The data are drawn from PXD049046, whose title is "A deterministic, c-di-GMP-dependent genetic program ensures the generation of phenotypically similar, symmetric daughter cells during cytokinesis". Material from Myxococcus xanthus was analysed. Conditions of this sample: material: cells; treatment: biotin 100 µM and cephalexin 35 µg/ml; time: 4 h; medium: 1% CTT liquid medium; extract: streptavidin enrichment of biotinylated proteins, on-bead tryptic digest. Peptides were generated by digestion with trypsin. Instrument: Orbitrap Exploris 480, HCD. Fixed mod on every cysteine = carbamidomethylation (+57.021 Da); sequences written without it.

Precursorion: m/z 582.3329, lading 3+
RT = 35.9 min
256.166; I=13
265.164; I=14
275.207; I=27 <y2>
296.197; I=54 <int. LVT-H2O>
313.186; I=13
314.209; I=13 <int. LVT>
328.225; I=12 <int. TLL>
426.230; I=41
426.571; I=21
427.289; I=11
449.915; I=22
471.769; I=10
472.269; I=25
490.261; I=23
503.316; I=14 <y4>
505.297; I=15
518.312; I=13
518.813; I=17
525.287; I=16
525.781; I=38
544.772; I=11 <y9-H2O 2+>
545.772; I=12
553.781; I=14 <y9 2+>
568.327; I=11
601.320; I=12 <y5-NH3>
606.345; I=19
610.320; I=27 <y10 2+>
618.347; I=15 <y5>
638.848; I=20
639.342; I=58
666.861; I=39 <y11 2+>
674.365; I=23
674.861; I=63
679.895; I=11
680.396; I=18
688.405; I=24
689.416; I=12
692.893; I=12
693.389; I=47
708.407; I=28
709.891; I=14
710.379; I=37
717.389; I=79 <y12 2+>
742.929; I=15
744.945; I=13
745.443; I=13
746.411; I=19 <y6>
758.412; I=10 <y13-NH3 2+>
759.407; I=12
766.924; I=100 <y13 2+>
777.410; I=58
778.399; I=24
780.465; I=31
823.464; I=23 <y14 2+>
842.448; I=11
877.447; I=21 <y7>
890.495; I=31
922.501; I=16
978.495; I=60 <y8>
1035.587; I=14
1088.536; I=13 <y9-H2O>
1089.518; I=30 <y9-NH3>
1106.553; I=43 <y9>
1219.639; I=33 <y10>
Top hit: VLVTLLQTMQDLDKK (confidence 0.99)
Calculated mass: 1743.9805 Da; Error: -2.1 ppm; Backbone bonds with an ion: 12 of 14; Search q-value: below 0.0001; Precursor neutral mass: 1743.977 Da
Probably co-isolated: QPAAVHALAHAINAALGNTGTTVK (4+, m/z 582.32): y5 505.297, y6 606.345, y8 777.410, y9 890.495